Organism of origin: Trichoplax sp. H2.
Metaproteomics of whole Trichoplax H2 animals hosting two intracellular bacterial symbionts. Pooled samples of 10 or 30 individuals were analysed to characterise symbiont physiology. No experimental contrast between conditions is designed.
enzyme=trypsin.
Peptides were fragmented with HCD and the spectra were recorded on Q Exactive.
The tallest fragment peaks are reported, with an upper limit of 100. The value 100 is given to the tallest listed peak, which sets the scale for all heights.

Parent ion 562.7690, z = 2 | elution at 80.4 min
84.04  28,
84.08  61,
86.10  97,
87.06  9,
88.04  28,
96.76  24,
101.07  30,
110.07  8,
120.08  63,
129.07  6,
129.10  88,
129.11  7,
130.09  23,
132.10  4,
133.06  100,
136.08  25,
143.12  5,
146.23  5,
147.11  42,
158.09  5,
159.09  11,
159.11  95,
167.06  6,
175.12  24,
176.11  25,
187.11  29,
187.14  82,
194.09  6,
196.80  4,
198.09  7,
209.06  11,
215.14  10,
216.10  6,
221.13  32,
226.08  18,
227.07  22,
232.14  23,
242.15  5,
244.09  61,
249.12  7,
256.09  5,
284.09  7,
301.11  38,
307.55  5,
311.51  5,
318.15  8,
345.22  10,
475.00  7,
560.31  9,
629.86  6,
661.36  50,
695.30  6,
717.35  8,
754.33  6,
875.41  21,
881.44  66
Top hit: DQGYTNTLGR - 99%
Modifications: none; Molecular formula: C46H73N15O18; Monoisotopic mass: 1123.5258 Da; Error: -2.1 ppm; Intensity explained: 40%; Bonds covered: 7 of 9; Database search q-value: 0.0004; Protein: Dehydrogenase/reductase SDR family member 4 (TRIADDRAFT_60225, B3S7M7); Order taken from the database: D1-Q2, N6-T7
Ions assigned: 175.12 y1, 232.14 y2, 345.22 y3, 560.31 y5, 661.36 y6, 881.44 y8, 244.09 b2, 301.11 b3, 158.09 y1-NH3, 226.08 b2-H2O, 227.07 b2-NH3, 284.09 b3-NH3, 88.04 a1, 216.10 a2, 84.04 Q-NH3 immonium, 86.10 L/I immonium, 87.06 N immonium, 101.07 Q immonium, 136.08 Y immonium